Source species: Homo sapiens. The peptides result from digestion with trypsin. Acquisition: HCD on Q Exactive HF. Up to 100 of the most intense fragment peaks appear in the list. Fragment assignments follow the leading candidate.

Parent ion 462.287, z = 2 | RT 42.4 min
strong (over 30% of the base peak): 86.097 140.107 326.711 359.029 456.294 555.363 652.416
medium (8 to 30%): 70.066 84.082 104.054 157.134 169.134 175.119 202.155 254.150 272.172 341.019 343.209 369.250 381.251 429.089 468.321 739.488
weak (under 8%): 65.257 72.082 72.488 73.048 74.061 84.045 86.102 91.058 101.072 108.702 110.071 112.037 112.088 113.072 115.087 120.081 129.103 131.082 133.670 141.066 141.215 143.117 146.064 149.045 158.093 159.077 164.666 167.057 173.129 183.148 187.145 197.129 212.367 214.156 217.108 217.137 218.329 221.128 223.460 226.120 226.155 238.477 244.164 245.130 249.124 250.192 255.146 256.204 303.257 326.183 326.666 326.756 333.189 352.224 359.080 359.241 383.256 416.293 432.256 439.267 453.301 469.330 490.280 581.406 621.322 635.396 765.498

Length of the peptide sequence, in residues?
It has 8 residues.

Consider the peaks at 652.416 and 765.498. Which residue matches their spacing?
Taking the difference yields 113.082, in agreement with leucine or isoleucine (L/I), residue mass 113.084.

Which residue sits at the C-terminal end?
Arginine (R)

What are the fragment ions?
175.119 y1, 272.172 y2, 456.294 y3, 555.363 y4, 652.416 y5, 765.498 y6, 383.256 y6(2+), 159.077 b2, 158.093 y1-NH3, 255.146 y2-NH3, 439.267 y3-NH3, 141.066 b2-H2O, 254.150 b3-H2O, 131.082 a2, 244.164 a3, 169.134 PV-CO internal, 197.129 PV internal, 381.251 PVK(prop) internal, 70.066 imm(P), 72.082 imm(V), 86.097 imm(L/I), 112.088 imm(R-NH3)

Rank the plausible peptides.
ASLPVK(prop)PR - 90%

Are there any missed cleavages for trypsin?
The peptide contains none.